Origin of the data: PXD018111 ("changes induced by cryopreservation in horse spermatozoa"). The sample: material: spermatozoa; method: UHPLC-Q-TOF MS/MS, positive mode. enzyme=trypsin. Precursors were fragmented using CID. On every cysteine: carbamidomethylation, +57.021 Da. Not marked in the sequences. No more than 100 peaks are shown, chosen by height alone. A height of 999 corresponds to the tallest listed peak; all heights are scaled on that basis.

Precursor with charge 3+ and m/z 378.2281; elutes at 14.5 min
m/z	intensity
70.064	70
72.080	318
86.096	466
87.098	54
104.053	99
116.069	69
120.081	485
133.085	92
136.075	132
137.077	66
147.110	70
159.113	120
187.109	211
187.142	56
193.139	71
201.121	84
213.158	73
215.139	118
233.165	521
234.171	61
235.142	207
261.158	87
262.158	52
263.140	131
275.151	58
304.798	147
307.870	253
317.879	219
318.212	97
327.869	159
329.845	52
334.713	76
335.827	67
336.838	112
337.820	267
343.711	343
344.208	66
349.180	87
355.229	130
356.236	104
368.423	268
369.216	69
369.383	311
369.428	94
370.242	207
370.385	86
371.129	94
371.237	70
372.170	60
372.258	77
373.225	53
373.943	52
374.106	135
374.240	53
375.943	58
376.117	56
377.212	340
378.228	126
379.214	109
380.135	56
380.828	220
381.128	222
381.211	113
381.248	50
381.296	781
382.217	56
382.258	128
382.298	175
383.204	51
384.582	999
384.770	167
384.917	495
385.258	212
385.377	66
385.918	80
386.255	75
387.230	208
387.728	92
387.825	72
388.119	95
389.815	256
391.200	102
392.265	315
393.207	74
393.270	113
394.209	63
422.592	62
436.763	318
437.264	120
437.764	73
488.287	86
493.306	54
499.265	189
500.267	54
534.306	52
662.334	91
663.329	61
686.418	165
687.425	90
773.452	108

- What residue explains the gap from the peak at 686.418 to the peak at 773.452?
  The observed gap, 87.034, agrees with the residue mass of serine (S), 87.032.

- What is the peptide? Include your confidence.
  FIVSPSNLKK, probable

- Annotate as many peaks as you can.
  147.110 -> y1; 686.418 -> y6; 343.711 -> y6++; 773.452 -> y7; 387.230 -> y7++; 436.763 -> y8++; 493.306 -> y9++; 261.158 -> b2; 334.713 -> y6-H2O++; 233.165 -> a2; 378.228 -> p+++; 70.064 -> imm. P; 72.080 -> imm. V; 86.096 -> imm. L/I; 120.081 -> imm. F; 87.098 -> imm. L/I 13C; 437.264 -> y8++ 13C; 437.764 -> y8++ 13C2; 687.425 -> y6 13C

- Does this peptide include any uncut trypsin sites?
  Missed cleavage count: 1; located after K9.